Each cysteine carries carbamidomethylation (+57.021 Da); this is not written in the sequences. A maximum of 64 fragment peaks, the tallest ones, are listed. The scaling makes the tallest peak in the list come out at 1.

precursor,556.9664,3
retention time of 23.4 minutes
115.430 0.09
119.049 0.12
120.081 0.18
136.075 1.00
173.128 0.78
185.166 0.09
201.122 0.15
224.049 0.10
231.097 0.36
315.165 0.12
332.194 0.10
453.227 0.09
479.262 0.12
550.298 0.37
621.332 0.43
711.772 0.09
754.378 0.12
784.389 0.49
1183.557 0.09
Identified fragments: 332.19 [y3 +QGK], 479.26 [y4 +F], 550.30 [y5 +A], 621.33 [y6 +A], 784.39 [y7 +Y], 201.12 [b2 +SI], 315.17 [y3-NH3], 173.13 [a2], 231.10 [int TE], 120.08 [imm F], 136.08 [imm Y]
Top candidate: SITELEVLYAAFQGK (prob. 0.90)
Mods: none
Formula: C77H121N17O24
Mass error: +0.2 ppm
Explained intensity: 84%
Protein match: WD40 repeat-containing protein (DDB_G0293070, Q54CB5)
Residues: 806-820
Precursor neutral mass: 1667.877 Da
Order not shown by the fragments: S1-I2, T3-L8, Q13-K15

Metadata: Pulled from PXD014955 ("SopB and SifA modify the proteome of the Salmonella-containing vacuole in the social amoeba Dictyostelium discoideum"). Species in the dataset: Dictyostelium discoideum and Salmonella enterica subsp. enterica serovar Typhimurium str. 14028S. Recorded for this sample: fraction: gel slice 2. The protein sample was treated with trypsin for digestion. The measurements used Q Exactive as the mass spectrometer and HCD for fragmentation.